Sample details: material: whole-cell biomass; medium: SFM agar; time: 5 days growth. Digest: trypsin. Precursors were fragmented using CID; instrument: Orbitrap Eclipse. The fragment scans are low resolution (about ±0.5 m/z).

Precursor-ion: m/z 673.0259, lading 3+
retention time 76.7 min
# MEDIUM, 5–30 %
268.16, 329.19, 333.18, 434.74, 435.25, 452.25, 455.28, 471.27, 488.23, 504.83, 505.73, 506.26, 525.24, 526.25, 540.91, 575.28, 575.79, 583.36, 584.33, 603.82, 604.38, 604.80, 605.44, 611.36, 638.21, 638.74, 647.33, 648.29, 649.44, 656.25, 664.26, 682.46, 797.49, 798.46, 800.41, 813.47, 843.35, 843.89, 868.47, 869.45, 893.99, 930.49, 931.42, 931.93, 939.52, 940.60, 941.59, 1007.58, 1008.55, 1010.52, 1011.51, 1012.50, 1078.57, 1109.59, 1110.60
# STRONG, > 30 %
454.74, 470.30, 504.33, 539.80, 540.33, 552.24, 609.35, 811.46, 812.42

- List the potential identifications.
  (tmtpro)-LDDYPVAAADVLHTGR
Estimated probability: 99%
Other possibilities: none

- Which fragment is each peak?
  {"b4": 811.46, "b4 13C": 812.42, "y4": 470.30, "b7^2": 539.80, "b5^2": 454.74, "b6^2": 504.33, "y8": 868.47, "y9": 939.52, "y10": 1010.52, "y5": 583.36, "y7": 797.49, "b3": 648.29, "y12^2": 603.82, "b8^2": 575.79, "b6": 1007.58, "b6 13C": 1008.55, "y5 13C": 584.33, "y3": 333.18, "y10^2": 506.26, "y4 13C": 471.27, "b13^2": 843.35, "y15^2": 800.41, "b3 13C": 649.44, "b7": 1078.57, "y6": 682.46, "y8^2": 434.74, "y4-H2O": 452.25, "y11": 1109.59}